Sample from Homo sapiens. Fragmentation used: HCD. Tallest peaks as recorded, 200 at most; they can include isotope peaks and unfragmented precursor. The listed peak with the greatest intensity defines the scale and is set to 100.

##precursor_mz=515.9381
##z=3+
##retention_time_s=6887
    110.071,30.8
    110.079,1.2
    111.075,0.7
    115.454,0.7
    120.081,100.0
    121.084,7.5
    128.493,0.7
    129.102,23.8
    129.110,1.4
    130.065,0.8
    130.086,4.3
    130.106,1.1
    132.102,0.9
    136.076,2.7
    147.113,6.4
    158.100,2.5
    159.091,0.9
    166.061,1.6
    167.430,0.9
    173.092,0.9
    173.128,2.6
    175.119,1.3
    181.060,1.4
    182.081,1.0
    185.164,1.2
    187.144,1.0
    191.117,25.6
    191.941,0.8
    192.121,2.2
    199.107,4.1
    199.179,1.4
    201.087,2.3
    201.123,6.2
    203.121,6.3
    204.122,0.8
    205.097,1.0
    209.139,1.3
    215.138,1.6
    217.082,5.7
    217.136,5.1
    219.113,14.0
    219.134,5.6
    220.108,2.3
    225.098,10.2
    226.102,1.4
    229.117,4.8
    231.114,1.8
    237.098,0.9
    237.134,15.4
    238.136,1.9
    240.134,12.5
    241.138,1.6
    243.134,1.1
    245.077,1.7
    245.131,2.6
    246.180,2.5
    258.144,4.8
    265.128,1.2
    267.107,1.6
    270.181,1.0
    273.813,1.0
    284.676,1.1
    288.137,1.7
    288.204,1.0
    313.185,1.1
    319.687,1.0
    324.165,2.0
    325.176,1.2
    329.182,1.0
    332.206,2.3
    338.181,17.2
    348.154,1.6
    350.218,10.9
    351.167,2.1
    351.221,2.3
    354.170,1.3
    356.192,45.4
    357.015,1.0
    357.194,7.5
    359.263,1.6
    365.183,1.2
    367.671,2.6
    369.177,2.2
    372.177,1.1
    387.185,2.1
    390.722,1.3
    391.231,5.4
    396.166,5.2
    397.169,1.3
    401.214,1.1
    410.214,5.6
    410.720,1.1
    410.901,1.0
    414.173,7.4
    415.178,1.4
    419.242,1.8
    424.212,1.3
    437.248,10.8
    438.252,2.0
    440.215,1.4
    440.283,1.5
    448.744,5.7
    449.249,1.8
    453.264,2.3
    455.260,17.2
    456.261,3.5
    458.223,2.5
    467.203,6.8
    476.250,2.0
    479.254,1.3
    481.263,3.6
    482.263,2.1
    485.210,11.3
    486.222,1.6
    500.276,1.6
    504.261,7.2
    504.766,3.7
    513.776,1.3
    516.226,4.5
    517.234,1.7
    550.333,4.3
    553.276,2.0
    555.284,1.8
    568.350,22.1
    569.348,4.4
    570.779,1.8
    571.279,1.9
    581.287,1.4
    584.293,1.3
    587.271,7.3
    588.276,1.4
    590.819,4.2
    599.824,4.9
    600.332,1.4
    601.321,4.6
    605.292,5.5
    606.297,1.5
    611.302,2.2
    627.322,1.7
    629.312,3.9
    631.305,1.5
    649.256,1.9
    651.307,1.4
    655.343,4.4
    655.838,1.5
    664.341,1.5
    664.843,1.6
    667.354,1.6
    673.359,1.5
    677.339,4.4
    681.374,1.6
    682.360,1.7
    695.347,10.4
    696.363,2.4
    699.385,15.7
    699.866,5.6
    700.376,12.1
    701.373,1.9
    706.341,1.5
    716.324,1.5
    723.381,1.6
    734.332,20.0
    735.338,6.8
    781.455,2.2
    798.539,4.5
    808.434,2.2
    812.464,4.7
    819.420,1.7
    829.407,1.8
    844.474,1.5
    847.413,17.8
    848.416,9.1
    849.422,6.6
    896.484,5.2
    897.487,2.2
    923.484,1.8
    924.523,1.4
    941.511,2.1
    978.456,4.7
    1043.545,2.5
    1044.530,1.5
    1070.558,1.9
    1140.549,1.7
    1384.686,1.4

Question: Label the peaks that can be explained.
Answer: 132.102 = y1 +L | 219.134 = y2 +S | 356.192 = y3 +H | 455.260 = y4 +V | 568.350 = y5 +L | 284.676 = y5 2+ | 699.385 = y6 +M | 812.464 = y7 +L | 941.511 = y8 +E | 1070.558 = y9 +E | 599.824 = y10 2+ +K | 699.866 = y12 2+ +AE | 219.113 = b2 +FA | 348.154 = b3 +E | 476.250 = b4 +K | 605.292 = b5 +E | 734.332 = b6 +E | 367.671 = b6 2+ | 847.413 = b7 +L | 424.212 = b7 2+ | 978.456 = b8 +M | 664.341 = b11 2+ +LVH | 201.123 = y2-H2O | 338.181 = y3-H2O | 437.248 = y4-H2O | 550.333 = y5-H2O | 681.374 = y6-H2O | 590.819 = y10-H2O 2+ | 716.324 = b6-H2O | 829.407 = b7-H2O | 191.117 = a2 | 706.341 = a6 | 819.420 = a7 | 173.092 = AE-CO internal | 201.087 = AE internal | 209.139 = VH-CO internal | 215.138 = EL-CO internal | 217.136 = LM-CO internal | 225.098 = HS internal | 237.134 = VH internal | 240.134 = EK-H2O internal | 243.134 = EL internal | 245.131 = LM internal | 258.144 = EK internal | 324.165 = VHS internal | 329.182 = AEK internal | 350.218 = LVH internal | 369.177 = EKE-H2O internal | 372.177 = EEL internal | 387.185 = EKE internal | 458.223 = AEKE internal | 516.226 = EKEE internal | 110.071 = imm H | 120.081 = imm F | 111.075 = imm H 13C | 121.084 = imm F 13C | 192.121 = a2 13C | 226.102 = HS internal 13C | 238.136 = VH internal 13C | 241.138 = EK-H2O internal 13C | 351.221 = LVH internal 13C | 357.194 = y3 13C | 438.252 = y4-H2O 13C | 456.261 = y4 13C | 517.234 = EKEE internal 13C | 606.297 = b5 13C | 664.843 = b11 2+ 13C | 735.338 = b6 13C | 848.416 = b7 13C | 849.422 = b7 13C2

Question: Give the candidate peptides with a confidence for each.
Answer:
1. FAEKEELMLVHSL [firm, 99%]